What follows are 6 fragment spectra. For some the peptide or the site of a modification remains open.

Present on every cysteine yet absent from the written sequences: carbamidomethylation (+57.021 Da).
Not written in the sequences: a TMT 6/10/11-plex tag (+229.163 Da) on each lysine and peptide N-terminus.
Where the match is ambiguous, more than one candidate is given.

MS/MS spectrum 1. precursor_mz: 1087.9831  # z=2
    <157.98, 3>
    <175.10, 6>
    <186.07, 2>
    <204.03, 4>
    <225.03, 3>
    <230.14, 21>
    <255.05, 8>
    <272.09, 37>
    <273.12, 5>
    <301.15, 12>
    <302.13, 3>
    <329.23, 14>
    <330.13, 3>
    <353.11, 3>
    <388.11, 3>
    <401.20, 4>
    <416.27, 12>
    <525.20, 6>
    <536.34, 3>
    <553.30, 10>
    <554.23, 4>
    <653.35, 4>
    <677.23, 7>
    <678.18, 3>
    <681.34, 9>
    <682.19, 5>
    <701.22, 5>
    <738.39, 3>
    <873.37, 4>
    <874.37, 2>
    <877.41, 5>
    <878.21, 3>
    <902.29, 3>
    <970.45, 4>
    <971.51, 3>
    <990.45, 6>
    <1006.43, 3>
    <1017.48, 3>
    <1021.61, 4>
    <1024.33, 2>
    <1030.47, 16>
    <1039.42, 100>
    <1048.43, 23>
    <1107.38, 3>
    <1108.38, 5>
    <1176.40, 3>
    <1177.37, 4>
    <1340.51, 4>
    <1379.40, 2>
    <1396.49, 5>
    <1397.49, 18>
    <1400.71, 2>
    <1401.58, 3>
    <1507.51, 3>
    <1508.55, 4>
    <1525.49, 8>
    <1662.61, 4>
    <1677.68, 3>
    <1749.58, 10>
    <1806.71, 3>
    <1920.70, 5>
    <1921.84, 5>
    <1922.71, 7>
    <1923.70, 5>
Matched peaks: {"175.10": "y1", "272.09": "y2", "401.20": "y3", "677.23": "y5", "877.41": "y7", "1006.43": "y8", "1107.38": "y9", "329.23": "b1", "416.27": "b2", "553.30": "b3", "681.34": "b4", "738.39": "b5", "157.98": "y1-NH3", "255.05": "y2-NH3", "1176.40": "y10-H3PO4", "1396.49": "y12-H3PO4", "970.45": "b7-H3PO4", "1400.71": "b11-H3PO4", "301.15": "a1", "388.11": "a2", "525.20": "a3", "653.35": "a4", "873.37": "a6", "1039.42": "prec-H3PO4^2", "678.18": "y5 M+1", "682.19": "b4 M+1", "878.21": "y7 M+1", "971.51": "b7-H3PO4 M+1"}
Proposed sequence: VSHQGYS(ph)TEAEFEEPR 85% or VSHQGYST(ph)EAEFEEPR 10%
Localization is not certain.
Matched intensity: 57% | Backbone bonds with an ion: 12 of 15 | Protein: Alpha-2-macroglobulin receptor-associated protein (LRPAP1, P30533) | Neutral mass: 2173.952 Da | Order not shown by the fragments: Y6-S7, A10-E11, F12-E13

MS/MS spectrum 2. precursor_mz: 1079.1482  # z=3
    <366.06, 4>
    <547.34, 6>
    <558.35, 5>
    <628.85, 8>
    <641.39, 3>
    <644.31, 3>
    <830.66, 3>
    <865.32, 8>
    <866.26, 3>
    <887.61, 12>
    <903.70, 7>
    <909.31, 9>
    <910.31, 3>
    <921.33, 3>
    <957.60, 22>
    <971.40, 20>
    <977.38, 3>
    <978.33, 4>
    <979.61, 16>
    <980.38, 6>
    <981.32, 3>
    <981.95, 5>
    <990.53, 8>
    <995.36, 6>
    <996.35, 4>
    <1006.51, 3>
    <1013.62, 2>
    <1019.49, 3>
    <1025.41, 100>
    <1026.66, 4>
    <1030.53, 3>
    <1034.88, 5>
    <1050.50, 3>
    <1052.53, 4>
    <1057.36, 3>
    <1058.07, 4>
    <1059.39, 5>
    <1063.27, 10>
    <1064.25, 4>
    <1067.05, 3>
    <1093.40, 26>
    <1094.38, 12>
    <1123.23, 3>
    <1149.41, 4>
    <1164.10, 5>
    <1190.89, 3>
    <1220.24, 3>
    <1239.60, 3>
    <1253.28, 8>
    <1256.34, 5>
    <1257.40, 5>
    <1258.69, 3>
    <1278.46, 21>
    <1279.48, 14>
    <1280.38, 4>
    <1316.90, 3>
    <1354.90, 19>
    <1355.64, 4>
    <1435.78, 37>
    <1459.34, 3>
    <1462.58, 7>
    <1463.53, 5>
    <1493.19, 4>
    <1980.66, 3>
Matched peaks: -
Proposed sequence: not identified
Neutral mass: 3234.423 Da

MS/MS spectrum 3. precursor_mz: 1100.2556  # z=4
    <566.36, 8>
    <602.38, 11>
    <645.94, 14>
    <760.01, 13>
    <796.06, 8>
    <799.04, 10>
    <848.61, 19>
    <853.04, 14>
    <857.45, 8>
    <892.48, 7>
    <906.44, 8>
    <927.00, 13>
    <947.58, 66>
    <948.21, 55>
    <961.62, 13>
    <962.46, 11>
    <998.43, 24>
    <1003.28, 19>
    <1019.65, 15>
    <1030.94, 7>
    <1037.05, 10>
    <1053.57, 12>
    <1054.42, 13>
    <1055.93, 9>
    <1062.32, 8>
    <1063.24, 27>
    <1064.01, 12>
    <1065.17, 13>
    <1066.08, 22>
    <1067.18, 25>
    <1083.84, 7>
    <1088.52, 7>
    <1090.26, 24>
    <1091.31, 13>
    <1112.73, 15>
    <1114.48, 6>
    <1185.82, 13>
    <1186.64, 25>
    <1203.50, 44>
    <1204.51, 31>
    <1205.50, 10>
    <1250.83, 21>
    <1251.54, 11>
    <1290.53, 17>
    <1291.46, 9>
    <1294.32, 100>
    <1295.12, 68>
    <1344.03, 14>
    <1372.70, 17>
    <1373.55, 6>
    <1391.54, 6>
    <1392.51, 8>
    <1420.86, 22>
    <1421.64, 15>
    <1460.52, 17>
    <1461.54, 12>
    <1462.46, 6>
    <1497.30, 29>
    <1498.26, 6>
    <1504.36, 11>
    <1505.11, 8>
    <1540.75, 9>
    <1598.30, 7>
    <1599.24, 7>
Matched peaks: {"566.36": "y7^2", "760.01": "y10^2", "853.04": "y12^2", "1019.65": "y15^2", "1063.24": "y16^2", "1112.73": "y17^2", "1250.83": "y19^2", "1294.32": "y20^2", "1344.03": "y21^2", "1420.86": "y23^2", "947.58": "y23^3", "1504.36": "y24^2", "1003.28": "y24^3", "1037.05": "y25^3", "1598.30": "y26^2", "1066.08": "y26^3", "1090.26": "b7", "1203.50": "b8", "1290.53": "b9", "906.44": "b14^2", "1114.48": "y7-NH3", "1460.52": "b11-H3PO4", "1091.31": "b7 M+1", "1204.51": "b8 M+1", "1291.46": "b9 M+1", "1461.54": "b11-H3PO4 M+1"}
Proposed sequence: TQEDEEEISTS(ph)PGVSEFVSDAFDACNLNQEDLRK 90%
Matched intensity: 50% | Backbone bonds with an ion: 14 of 33 | Protein: Synapse-associated protein 1 (SYAP1, Q96A49) | Neutral mass: 4396.993 Da | Order not shown by the fragments: T1-E7, P12-G13, E16-F17, D20-F22, D23-A24, C25-L27, N28-K34

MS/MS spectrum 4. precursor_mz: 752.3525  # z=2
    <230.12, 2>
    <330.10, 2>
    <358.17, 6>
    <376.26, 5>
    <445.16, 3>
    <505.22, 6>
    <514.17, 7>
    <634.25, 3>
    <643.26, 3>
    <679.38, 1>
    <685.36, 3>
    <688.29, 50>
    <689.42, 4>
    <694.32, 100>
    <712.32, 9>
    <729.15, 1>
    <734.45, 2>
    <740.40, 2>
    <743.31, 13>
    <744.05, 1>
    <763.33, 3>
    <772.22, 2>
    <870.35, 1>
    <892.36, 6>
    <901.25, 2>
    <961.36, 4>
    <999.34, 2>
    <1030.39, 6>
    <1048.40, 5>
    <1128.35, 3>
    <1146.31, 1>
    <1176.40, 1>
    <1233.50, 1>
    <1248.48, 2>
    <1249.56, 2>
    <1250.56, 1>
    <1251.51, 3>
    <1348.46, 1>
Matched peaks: {"376.26": "y1", "505.22": "y2", "634.25": "y3", "763.33": "y4", "892.36": "y5", "445.16": "b2", "870.35": "b5", "999.34": "b6", "961.36": "y6-H3PO4", "1048.40": "y7-H3PO4", "514.17": "b3-H3PO4", "643.26": "b4-H3PO4", "772.22": "b5-H3PO4", "901.25": "b6-H3PO4", "1030.39": "b7-H3PO4", "330.10": "a1", "743.31": "prec-H2O^2"}
Proposed sequence: QSS(ph)EEEEK 95%
Matched intensity: 28% | Backbone bonds with an ion: 6 of 7 | Protein: Zinc transporter SLC39A7 (SLC39A7, Q92504) | Neutral mass: 1502.690 Da | Order not shown by the fragments: Q1-S2

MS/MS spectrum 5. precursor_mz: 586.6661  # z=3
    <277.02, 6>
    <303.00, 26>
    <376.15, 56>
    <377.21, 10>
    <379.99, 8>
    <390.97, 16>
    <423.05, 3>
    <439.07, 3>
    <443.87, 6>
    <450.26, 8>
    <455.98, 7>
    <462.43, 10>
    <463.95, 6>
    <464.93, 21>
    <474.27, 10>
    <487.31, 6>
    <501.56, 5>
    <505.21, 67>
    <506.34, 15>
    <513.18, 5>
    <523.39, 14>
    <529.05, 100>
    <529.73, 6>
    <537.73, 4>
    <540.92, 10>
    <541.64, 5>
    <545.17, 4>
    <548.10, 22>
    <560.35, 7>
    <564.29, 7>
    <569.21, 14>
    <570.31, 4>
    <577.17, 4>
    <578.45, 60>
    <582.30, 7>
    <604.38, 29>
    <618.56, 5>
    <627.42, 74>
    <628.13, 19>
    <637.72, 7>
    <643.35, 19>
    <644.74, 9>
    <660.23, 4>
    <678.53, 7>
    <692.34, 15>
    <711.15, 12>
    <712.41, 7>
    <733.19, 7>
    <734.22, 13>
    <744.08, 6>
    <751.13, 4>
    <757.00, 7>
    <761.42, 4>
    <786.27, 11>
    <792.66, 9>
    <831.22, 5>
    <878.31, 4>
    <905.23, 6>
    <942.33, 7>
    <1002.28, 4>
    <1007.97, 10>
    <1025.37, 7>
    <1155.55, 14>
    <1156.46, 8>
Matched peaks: {"376.15": "y1", "505.21": "y2", "604.38": "y3", "733.19": "y4", "878.31": "b6", "1025.37": "b7", "513.18": "b7^2", "627.42": "b9^2", "692.34": "b10^2", "487.31": "y2-H2O", "390.97": "b6-H3PO4^2", "529.05": "b8-H3PO4^2", "1155.55": "b9-H3PO4", "377.21": "y1 M+1", "506.34": "y2 M+1", "1156.46": "b9-H3PO4 M+1"}
Proposed sequence: ILALAS(ph)FEVEK 99%
Matched intensity: 48% | Backbone bonds with an ion: 5 of 10 | Protein: Protein LZIC (LZIC, Q8WZA0) | Neutral mass: 1756.976 Da | Order not shown by the fragments: I1-S6

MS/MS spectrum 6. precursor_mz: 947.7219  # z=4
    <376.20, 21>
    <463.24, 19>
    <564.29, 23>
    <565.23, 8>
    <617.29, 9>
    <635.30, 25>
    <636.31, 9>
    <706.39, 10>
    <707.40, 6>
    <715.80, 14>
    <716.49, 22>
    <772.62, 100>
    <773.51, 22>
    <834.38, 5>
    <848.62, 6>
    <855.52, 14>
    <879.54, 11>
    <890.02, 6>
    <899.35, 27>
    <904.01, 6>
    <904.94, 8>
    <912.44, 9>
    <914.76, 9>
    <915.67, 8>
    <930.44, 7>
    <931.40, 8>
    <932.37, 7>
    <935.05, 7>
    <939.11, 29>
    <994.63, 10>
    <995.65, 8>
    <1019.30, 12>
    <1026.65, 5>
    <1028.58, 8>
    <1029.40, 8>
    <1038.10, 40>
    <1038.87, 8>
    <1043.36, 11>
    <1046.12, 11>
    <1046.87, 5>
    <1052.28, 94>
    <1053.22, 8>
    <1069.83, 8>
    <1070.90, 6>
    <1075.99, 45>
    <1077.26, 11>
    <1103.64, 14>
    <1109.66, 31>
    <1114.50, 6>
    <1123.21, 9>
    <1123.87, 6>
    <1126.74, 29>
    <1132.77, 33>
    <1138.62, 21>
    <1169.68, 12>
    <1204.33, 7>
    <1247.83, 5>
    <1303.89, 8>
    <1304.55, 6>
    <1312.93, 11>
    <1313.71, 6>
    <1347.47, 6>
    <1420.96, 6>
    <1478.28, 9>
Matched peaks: -
Proposed sequence: unassigned
Neutral mass: 3786.858 Da

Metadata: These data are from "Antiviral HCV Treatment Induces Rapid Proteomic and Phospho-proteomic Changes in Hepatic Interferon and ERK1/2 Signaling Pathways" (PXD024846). The sample comes from Homo sapiens. Spectra from Orbitrap Fusion. Fragment masses are of low resolution, good to about 0.5 m/z.